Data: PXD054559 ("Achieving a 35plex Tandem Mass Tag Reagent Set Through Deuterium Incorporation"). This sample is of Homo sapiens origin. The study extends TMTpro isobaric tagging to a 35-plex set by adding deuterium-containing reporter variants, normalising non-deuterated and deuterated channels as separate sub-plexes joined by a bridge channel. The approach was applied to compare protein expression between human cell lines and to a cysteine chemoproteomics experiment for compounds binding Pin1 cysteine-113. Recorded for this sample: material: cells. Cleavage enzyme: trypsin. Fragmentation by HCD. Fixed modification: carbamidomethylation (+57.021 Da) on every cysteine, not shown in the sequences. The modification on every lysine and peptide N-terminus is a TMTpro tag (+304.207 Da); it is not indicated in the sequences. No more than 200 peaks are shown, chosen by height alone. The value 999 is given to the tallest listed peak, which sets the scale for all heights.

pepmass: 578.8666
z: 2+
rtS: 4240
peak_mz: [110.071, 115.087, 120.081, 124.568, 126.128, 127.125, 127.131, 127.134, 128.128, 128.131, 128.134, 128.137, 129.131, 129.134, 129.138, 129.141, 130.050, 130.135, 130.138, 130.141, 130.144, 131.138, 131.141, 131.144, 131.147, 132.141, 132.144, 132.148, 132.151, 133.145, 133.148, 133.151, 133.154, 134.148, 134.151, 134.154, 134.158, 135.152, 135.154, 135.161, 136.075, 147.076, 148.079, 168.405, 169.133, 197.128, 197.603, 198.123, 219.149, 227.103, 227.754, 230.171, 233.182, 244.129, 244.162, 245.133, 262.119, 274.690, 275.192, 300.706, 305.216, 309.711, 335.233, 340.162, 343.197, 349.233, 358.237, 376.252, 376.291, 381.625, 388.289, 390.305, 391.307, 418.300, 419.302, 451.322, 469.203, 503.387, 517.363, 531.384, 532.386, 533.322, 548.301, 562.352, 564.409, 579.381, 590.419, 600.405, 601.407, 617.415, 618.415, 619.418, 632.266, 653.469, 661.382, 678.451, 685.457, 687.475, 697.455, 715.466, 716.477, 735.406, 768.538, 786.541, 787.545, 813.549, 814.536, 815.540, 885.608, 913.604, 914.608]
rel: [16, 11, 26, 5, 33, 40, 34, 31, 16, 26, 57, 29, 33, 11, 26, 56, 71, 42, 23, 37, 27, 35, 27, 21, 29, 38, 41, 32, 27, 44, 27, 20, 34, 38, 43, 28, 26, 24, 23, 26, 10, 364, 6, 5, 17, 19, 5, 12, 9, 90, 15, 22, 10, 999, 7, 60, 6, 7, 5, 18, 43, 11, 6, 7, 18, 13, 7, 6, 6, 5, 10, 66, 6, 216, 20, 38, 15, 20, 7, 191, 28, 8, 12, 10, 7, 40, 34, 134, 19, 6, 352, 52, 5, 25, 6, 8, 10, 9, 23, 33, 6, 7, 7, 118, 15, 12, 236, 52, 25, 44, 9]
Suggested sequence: LLSPVVPQ
Assignment confidence: firm, 99%
Could also be: n/a
Molecular formula: C48[13C]7H94N10[15N]2O14; Mass error: -0.1 ppm; Intensity explained: 89%; From protein: Nuclear pore complex protein Nup93 (NUP93, Q8N1F7); Residues: 645-652; Neutral mass: 1155.719 Da; Residues the ladder does not order: none
Matched peaks:
reporter	126.128
reporter	127.125
reporter	127.131
reporter	127.134
reporter	128.128
reporter	128.131
reporter	128.134
reporter	128.137
reporter	129.131
reporter	129.134
reporter	129.138
reporter	129.141
reporter	130.135
reporter	130.138
reporter	130.141
reporter	130.144
reporter	131.138
reporter	131.141
reporter	131.144
reporter	131.147
reporter	132.141
reporter	132.144
reporter	132.148
reporter	132.151
reporter	133.145
reporter	133.148
reporter	133.151
reporter	133.154
reporter	134.148
reporter	134.151
reporter	134.154
reporter	134.158
reporter	135.152
reporter	135.154
reporter	135.161
y1	147.076
y1 M+1	148.079
int(PV-CO)	169.133
int(PV)	197.128
y2-NH3	227.103
y2	244.129
y2 M+1	245.133
intact tag	305.216
y3	343.197
a1	390.305
a1 M+1	391.307
b1	418.300
b1 M+1	419.302
a2	503.387
b2	531.384
b2 M+1	532.386
a3	590.419
b3-H2O	600.405
b3-H2O M+1	601.407
b3	618.415
b3 M+1	619.418
a4	687.475
b4-H2O	697.455
b4	715.466
a5	786.541
a5 M+1	787.545
b5	814.536
b5 M+1	815.540
a6	885.608
b6	913.604
b6 M+1	914.608